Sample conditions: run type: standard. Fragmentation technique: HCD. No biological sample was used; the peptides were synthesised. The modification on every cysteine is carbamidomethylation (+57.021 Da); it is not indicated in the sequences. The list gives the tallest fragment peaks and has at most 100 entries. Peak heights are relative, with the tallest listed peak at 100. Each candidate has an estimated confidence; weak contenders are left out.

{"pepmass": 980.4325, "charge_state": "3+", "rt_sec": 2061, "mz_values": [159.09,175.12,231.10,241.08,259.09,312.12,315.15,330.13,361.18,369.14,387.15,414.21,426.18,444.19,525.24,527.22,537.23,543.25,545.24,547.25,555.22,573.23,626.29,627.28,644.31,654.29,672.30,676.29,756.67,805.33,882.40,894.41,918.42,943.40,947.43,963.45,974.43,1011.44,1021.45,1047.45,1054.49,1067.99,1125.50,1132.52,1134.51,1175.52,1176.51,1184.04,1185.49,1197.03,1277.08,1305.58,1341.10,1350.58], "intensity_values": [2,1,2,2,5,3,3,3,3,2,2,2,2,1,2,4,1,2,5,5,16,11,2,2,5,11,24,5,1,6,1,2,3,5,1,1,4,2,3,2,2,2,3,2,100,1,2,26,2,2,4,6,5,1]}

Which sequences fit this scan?
EEAGWVPERPGPAEEEEELEEGEGER, almost certain, 99%

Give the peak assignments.
1134.51 is y20²⁺; 1184.04 is y21²⁺; 672.30 is b6; 555.22 is b5-H2O; 654.29 is b6-H2O; 573.23 is b5; 1305.58 is y23²⁺; 805.33 is y7; 545.24 is a5; 943.40 is y17²⁺; 644.31 is b12-H2O²⁺; 547.25 is y5; 676.29 is y6; 259.09 is b2; 1341.10 is y24²⁺; 1277.08 is y22²⁺; 974.43 is precursor-H2O³⁺; 1125.50 is y20-H2O²⁺; 918.42 is y8; 330.13 is b3; 361.18 is y3; 312.12 is b3-H2O; 1021.45 is y18²⁺; 315.15 is int(AGW); 1054.49 is b9; 1047.45 is y9; 1067.99 is b19²⁺; 1011.44 is b18²⁺; 387.15 is b4; 414.21 is int(AGWV); 1176.51 is y10; 369.14 is b4-H2O; 159.09 is imm(W); 241.08 is b2-H2O; 1197.03 is b21²⁺; 231.10 is a2; 882.40 is b16²⁺; 175.12 is y1; 444.19 is int(EAGW); 1175.52 is y21-NH3²⁺

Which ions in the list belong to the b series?
b2, b3, b4, b5, b6, b9, b16, b18, b19 and b21.

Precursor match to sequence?
Theoretical m/z = 980.4320, thus error = +0.5 ppm.

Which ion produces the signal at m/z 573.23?
Peak at m/z 573.23, assigned b5: the first 5 residues (EEAGW), charge 1+.

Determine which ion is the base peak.
The ion y20²⁺ gives the peak at m/z 1134.51; it corresponds to the last 20 residues (PERPGPAEEEEELEEGEGER), charge 2+.